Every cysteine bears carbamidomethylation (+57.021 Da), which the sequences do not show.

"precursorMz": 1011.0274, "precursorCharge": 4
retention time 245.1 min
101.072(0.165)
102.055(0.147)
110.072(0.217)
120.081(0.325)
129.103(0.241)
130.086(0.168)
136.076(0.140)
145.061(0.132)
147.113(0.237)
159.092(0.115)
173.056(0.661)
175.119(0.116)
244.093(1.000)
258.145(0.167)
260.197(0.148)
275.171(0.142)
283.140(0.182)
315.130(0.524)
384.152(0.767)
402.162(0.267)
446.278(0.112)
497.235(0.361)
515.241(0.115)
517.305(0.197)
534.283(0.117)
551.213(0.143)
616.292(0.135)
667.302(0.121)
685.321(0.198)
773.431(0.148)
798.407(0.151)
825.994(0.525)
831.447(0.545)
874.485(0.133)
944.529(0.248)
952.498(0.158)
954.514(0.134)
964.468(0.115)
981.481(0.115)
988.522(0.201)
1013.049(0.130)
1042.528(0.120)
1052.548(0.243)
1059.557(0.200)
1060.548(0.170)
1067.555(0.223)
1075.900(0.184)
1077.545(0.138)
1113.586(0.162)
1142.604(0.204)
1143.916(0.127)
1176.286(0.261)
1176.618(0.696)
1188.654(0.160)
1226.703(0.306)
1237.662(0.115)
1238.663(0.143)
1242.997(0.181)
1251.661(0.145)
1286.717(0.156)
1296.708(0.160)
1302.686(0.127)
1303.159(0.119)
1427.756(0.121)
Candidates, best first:
1) [+43.0058]-EAASLTSLADSVHLQTPLHMAIAYNHPDVVSVILEQK (prob. 0.90)
PTMs: carbamylation on the N-terminus; Theoretical neutral mass: 4040.0677 Da; From protein: Rabankyrin-5 (ANKFY1, Q9P2R3); Organism: Homo sapiens; Observed mass: 4040.080 Da
What each peak is: y(1) 147.113, y(2) 275.171, y(4) 517.305, y(11) 1226.703, y(29)³⁺ 1075.900, y(30)³⁺ 1113.586, y(31)³⁺ 1142.604, y(32)³⁺ 1176.286, y(34)³⁺ 1242.997, b(1) 173.056, b(2) 244.093, b(3) 315.130, b(4) 402.162, b(5) 515.241, b(6) 616.292, y(1)-H2O 129.103, y(1)-NH3 130.086, y(2)-NH3 258.145, b(4)-H2O 384.152, b(5)-H2O 497.235, b(7)-H2O 685.321, b(8)-H2O 798.407, a(1) 145.061, imm. Q 101.072, imm. E 102.055, imm. H 110.072, imm. Y 136.076, y(32)³⁺ 13C 1176.618

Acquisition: Sample source (organism): Homo sapiens. Conditions of this sample: material: cell line; strain: KURAMOCHI. The protease here was trypsin. These are HCD spectra.